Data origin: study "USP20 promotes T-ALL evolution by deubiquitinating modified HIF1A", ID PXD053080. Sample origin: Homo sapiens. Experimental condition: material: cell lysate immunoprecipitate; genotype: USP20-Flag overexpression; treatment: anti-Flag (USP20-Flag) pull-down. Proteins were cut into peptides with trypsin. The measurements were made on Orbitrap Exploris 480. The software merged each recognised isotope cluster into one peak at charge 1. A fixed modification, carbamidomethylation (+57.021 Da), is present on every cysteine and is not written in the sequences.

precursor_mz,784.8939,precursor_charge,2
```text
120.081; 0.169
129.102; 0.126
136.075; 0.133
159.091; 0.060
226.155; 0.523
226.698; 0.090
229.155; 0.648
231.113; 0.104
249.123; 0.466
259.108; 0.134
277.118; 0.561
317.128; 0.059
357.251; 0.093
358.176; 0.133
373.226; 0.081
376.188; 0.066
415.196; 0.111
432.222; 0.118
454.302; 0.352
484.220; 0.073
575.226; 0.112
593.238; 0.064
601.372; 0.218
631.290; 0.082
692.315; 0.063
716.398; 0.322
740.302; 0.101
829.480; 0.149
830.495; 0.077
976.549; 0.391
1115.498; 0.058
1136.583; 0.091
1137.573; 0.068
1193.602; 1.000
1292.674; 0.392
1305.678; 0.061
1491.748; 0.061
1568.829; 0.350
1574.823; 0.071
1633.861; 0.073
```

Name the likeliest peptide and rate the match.
EFVGCFIDFPKPL
Reliability: 0.99

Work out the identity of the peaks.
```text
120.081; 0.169 immonium F
129.102; 0.126 ?
136.075; 0.133 ?
159.091; 0.060 ?
226.155; 0.523 PK internal
226.698; 0.090 ?
229.155; 0.648 y2
231.113; 0.104 ?
249.123; 0.466 a2
259.108; 0.134 b2-H2O
277.118; 0.561 b2
317.128; 0.059 VGC internal
357.251; 0.093 y3
358.176; 0.133 b3-H2O
373.226; 0.081 FPK internal
376.188; 0.066 b3
415.196; 0.111 b4-H2O
432.222; 0.118 ?
454.302; 0.352 y4
484.220; 0.073 ?
575.226; 0.112 b5-H2O
593.238; 0.064 b5
601.372; 0.218 y5
631.290; 0.082 ?
692.315; 0.063 ?
716.398; 0.322 y6
740.302; 0.101 b6
829.480; 0.149 y7
830.495; 0.077 ?
976.549; 0.391 y8
1115.498; 0.058 b9
1136.583; 0.091 y9
1137.573; 0.068 ?
1193.602; 1.000 y10
1292.674; 0.392 y11
1305.678; 0.061 ?
1491.748; 0.061 ?
1568.829; 0.350 ?
1574.823; 0.071 ?
1633.861; 0.073 ?
```